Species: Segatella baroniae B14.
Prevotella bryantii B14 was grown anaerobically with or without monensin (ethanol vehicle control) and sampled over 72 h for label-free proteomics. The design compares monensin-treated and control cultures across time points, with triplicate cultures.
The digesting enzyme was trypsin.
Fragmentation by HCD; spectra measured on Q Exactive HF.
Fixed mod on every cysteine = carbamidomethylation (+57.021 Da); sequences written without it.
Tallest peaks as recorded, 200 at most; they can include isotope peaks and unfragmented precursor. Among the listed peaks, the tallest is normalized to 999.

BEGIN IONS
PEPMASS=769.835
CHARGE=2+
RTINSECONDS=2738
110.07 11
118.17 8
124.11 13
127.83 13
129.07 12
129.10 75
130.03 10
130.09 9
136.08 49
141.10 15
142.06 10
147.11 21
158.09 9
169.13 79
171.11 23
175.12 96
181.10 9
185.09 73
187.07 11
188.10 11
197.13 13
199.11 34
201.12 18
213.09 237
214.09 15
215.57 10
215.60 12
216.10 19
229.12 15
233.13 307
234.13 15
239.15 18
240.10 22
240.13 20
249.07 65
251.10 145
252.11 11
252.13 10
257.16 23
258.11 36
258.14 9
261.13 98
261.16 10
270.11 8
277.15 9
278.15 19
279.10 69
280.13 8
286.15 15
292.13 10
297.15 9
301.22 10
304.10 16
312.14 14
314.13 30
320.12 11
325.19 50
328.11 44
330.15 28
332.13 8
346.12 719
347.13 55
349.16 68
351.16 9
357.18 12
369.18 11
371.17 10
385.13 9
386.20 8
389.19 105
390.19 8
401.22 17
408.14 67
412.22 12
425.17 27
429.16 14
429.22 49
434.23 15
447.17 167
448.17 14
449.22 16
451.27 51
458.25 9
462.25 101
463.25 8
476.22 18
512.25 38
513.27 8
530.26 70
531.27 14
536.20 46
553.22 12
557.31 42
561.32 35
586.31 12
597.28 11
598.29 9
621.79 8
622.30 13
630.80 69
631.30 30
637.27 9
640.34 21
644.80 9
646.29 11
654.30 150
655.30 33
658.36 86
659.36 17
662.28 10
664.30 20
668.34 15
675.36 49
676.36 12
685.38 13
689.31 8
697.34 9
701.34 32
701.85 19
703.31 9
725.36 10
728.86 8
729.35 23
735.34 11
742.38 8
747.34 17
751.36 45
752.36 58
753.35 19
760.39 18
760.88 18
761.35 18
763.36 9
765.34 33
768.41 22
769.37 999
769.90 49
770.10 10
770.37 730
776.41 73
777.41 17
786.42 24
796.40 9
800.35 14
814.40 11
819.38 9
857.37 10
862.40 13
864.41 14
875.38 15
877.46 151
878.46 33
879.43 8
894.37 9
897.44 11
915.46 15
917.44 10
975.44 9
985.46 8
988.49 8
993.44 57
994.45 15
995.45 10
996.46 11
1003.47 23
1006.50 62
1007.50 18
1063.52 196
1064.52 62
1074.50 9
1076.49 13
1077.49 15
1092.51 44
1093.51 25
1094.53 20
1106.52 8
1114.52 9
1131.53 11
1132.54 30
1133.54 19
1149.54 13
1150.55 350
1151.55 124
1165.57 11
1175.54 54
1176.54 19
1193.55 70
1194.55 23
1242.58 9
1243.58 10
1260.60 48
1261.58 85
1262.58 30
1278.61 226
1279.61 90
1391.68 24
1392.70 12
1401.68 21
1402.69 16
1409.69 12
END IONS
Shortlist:
- DYEQKPTMVTPDD, probability 99%
Modified residues: none; Chemical formula: C65H99N15O26S; Calculated monoisotopic mass: 1537.6606 Da; Backbone bonds with an ion: 11 of 12; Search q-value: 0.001; Source protein: Aminopeptidase (pepC, D8DUW6); Residues: 449-461; Peptide ends: one end was not made by the enzyme; Stretches of unproven order: D1-Y2
Peak identities: 346.12 [y3]; 447.17 [y4]; 251.10 [a2]; 1193.55 [b10]; 530.26 [int(PTMVT)]; 279.10 [b2]; 630.80 [y11++]; 408.14 [b3]; 249.07 [y2]; 993.44 [b8]; 347.13 [y3 13C]; 1175.54 [b10-H2O]; 136.08 [imm. Y]; 429.22 [int(PTMV)]; 1260.60 [y11]; 536.20 [b4]; 328.11 [y3-H2O]; 1092.51 [b9]; 631.30 [y11++ 13C]; 314.13 [int(TPD)]; 330.15 [int(PTM)]; 1093.51 [b9 13C]; 1194.55 [b10 13C]; 1003.47 [y9]; 664.30 [b5]; 1176.54 [b10-H2O 13C]; 761.35 [b6]; 875.38 [y8]; 994.45 [b8 13C]; 531.27 [int(PTMVT) 13C]; 429.16 [y4-H2O]; 312.14 [int(PTM-H2O)]; 448.17 [y4 13C]; 862.40 [b7]; 1131.53 [y10]; 646.29 [b5-H2O]; 597.28 [b10++]; 252.11 [a2 13C]; 996.46 [b8 13C3]; 857.37 [y8-H2O]; 1243.58 [y11-H2O 13C]; 995.45 [b8 13C2]; 1074.50 [b9-H2O]; 703.31 [b12++]; 1114.52 [y10-NH3]; 1242.58 [y11-H2O]; 458.25 [int(KPTM)]; 985.46 [y9-H2O]; 621.79 [y11-H2O++]; 386.20 [int(EQK)]